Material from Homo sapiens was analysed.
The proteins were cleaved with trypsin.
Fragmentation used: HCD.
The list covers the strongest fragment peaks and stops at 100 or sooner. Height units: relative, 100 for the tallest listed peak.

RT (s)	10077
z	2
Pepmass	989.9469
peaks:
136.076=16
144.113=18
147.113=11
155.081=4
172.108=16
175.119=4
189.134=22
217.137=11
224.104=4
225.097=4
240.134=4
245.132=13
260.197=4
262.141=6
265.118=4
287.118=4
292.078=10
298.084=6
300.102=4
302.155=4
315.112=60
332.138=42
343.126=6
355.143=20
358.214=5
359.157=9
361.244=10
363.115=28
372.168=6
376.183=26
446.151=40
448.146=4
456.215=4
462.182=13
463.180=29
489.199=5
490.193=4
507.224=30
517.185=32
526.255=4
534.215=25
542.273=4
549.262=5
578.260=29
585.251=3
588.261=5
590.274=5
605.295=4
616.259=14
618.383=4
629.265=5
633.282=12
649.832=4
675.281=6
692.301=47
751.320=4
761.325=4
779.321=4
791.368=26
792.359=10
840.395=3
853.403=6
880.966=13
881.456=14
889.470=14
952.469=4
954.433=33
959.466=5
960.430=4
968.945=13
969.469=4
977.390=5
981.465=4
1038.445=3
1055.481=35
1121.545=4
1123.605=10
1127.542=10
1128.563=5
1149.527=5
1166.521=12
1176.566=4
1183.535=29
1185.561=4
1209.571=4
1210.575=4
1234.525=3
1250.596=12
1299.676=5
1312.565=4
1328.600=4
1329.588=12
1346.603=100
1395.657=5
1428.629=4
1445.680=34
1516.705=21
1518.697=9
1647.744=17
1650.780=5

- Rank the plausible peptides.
  [Carbamyl]-KC[Carbamidomethyl]MAVYQTYVNAMNDK
Conf.: 99%
Not ruled out: none in contention

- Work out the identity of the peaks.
  imm. Y 136.076, a1 144.113, y1 147.113, b1 172.108, y2 262.141, int TY 265.118, int C[Carbamidomethyl]M 292.078, int MAV 302.155, b2-NH3 315.112, b2 332.138, y3-NH3 359.157, int C[Carbamidomethyl]MA 363.115, y3 376.183, b3-NH3 446.151, int C[Carbamidomethyl]MAV 462.182, b3 463.180, y4-NH3 490.193, y4 507.224, b4-NH3 517.185, b4 534.215, y5 578.260, b5-NH3 616.259, b5 633.282, y6-NH3 675.281, y6 692.301, b6-NH3 779.321, y7 791.368, y8 954.433, y9-NH3 1038.445, y9 1055.481, y10-NH3 1166.521, y10 1183.535, y11-H2O 1328.600, y11-NH3 1329.588, y11 1346.603, y12-NH3 1428.629, y12 1445.680, y13 1516.705, y14 1647.744

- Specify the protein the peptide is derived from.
  Cleavage and polyadenylation specificity factor subunit 3 (CPSF3, Q9UKF6), residues 277 to 292.

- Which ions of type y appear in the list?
  y1, y2, y3, y4, y5, y6, y7, y8, y9, y10, y11, y12, y13 and y14.

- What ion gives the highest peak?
  The signal at m/z 1346.603 corresponds to y11, namely the last 11 residues (YQTYVNAMNDK), charge 1+.

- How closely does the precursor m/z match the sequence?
  Theory gives m/z 989.9446; the error is then +2.3 ppm.